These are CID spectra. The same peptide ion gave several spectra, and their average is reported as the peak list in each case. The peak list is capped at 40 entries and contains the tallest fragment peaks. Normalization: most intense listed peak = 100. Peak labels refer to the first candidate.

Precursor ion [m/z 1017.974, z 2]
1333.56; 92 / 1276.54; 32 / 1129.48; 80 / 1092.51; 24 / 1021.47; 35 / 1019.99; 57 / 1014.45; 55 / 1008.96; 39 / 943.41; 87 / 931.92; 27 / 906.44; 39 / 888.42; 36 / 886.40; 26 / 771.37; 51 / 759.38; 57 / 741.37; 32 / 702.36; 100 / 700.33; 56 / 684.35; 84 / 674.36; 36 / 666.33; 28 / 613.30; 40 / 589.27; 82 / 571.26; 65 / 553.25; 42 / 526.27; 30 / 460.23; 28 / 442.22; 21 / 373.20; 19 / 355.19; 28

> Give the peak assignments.
702.36 is b7; 1333.56 is y13; 943.41 is y9; 684.35 is b7-H2O; 589.27 is b6; 1129.48 is y11; 571.26 is b6-H2O; 759.38 is b8; 700.33 is y6; 1014.45 is y10; 771.37 is y7; 613.30 is y5; 906.44 is b9; 1008.96 is p-H2O²⁺; 674.36 is a7; 1021.47 is b10; 1276.54 is y12; 741.37 is b8-H2O; 526.27 is y4; 460.23 is b5; 355.19 is b4-H2O; 931.92 is y18²⁺; 886.40 is y8; 1092.51 is b11; 442.22 is b5-H2O; 373.20 is b4

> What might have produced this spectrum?
1) ATSLSELGFDAGDASSGFFR | 99%

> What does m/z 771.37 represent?
Identity of m/z 771.37: y7 - the last 7 residues (ASSGFFR), charge 1+.